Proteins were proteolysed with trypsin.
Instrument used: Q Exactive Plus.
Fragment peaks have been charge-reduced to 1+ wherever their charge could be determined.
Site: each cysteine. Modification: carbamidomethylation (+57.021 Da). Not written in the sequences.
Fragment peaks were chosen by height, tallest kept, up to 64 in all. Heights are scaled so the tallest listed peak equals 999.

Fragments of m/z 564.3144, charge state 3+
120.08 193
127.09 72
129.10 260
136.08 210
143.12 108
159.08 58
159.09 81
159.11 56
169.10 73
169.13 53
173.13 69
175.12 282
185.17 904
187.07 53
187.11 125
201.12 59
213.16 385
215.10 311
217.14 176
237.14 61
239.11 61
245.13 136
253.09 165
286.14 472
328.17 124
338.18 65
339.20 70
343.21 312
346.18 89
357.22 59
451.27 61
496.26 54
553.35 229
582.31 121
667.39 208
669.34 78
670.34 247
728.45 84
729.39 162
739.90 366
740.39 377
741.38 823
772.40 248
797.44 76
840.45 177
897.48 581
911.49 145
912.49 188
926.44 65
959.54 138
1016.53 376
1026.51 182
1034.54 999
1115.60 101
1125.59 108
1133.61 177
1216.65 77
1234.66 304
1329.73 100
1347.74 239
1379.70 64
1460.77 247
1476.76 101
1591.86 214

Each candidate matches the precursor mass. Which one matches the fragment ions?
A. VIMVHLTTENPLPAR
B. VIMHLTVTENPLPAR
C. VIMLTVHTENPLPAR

Result: C, VIMLTVHTENPLPAR.

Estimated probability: 99%
Ion assignments: 169.10 [internal PA] | 173.13 [internal TV-CO] | 175.12 [y1] | 185.17 [a2] | 201.12 [internal TV] | 213.16 [b2] | 217.14 [internal IM-CO] | 237.14 [internal VH] | 239.11 [internal HT] | 245.13 [internal IM] | 328.17 [internal MLT-H2O] | 338.18 [internal TVH] | 343.21 [y3] | 346.18 [internal MLT] | 451.27 [internal LTVH] | 553.35 [y5] | 667.39 [y6] | 739.90 [y13^2] | 897.48 [y8] | 1016.53 [y9-H2O] | 1034.54 [y9] | 1115.60 [y10-H2O] | 1133.61 [y10] | 1216.65 [y11-H2O] | 1234.66 [y11] | 1329.73 [y12-H2O] | 1347.74 [y12] | 1460.77 [y13-H2O] | 1591.86 [y14]